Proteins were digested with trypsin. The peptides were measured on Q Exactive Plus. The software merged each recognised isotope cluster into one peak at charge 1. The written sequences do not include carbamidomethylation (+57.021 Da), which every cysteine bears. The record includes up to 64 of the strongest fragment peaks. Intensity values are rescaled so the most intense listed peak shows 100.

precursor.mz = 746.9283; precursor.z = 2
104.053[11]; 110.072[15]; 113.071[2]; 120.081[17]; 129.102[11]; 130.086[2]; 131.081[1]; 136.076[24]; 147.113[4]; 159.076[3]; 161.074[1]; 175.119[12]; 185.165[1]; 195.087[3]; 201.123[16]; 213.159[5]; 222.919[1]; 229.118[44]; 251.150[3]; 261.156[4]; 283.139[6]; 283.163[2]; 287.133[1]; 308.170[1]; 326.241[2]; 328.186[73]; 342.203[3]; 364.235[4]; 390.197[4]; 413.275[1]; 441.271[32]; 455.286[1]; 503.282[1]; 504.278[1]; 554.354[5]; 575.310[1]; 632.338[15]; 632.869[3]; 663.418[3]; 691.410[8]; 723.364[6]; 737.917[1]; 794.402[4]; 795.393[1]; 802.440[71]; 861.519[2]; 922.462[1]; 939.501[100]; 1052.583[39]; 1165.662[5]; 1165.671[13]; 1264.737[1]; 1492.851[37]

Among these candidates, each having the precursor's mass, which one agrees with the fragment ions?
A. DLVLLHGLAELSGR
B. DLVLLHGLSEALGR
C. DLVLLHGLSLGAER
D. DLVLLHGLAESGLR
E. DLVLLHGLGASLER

E, peptide DLVLLHGLGASLER. Matched b and y ions stand at 14 for A, 14 for B, 14 for C, 14 for D and 16 for E.

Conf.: 99%
Annotation:
mz,ion
110.072,H immonium
131.081,int AS-CO
159.076,int AS
175.119,y1+
185.165,int LV-CO
195.087,int HG
201.123,a2+
213.159,int LV
229.118,b2+
251.150,int LH
287.133,y2-NH3+
308.170,int LHG
326.241,int LVL
328.186,b3+
364.235,int LLH
413.275,a4+
441.271,b4+
504.278,y4+
554.354,b5+
575.310,y5+
632.338,y6+
632.869,y12++
663.418,a6+
691.410,b6+
737.917,prec-H2O++
802.440,y8+
861.519,b8+
939.501,y9+
1052.583,y10+
1165.671,y11+
1264.737,y12+
1492.851,prec+